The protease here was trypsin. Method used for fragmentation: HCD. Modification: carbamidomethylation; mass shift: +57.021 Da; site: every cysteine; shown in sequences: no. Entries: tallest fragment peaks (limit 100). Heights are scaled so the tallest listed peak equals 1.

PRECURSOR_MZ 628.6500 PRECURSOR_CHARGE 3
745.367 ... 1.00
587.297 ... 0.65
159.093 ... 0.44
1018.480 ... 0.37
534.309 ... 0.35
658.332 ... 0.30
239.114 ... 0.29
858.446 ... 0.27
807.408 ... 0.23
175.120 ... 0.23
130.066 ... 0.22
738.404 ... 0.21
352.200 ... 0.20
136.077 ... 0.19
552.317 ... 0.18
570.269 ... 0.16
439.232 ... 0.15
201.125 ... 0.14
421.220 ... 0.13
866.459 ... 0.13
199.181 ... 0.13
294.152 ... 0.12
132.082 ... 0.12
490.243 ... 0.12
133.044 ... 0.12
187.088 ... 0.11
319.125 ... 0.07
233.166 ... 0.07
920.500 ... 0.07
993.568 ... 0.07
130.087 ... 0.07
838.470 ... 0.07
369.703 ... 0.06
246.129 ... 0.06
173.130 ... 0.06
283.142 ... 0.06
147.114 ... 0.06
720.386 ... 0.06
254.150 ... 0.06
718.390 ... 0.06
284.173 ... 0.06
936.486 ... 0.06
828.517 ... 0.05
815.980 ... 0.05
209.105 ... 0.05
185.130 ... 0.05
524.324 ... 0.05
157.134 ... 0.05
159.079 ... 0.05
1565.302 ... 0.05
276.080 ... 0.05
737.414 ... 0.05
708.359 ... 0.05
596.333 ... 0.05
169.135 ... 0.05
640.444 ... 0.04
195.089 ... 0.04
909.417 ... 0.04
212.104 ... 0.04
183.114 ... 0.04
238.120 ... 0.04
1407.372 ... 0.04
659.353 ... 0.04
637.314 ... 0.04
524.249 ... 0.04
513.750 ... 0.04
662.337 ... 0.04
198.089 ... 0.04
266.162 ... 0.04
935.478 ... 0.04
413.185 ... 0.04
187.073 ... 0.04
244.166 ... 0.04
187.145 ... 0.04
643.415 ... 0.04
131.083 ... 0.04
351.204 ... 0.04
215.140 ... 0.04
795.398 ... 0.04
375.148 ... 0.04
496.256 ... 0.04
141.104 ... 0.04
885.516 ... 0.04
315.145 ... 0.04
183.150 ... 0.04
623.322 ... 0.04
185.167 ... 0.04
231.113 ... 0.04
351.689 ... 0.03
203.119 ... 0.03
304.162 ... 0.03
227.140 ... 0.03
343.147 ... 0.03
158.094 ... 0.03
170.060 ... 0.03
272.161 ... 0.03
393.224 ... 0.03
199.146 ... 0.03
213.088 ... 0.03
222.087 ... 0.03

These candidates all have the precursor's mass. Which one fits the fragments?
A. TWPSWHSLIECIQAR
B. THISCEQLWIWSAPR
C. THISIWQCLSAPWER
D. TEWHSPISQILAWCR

Option C, THISIWQCLSAPWER. How many b and y ions match? 1 for A, 4 for B, 17 for C and 1 for D.

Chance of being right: 0.99
Identified fragments: y1 (175.12), y2 (304.16), y3 (490.24), y4 (587.30), y4++ (294.15), y5 (658.33), y6 (745.37), y7 (858.45), y8 (1018.48), b2 (239.11), b3 (352.20), b4 (439.23), b5 (552.32), b6 (738.40), b6++ (369.70), b7 (866.46), b8++ (513.75), y1-NH3 (158.09), y4-NH3 (570.27), b4-H2O (421.22), b5-H2O (534.31), b6-H2O (720.39), a5 (524.32), int IS-CO (173.13), int IS-H2O (183.11), int IS (201.13), int LSA-H2O (254.15), int LSA (272.16), int WQ (315.15), int PWE (413.19), imm(C(cam)) (133.04), imm(W) (159.09)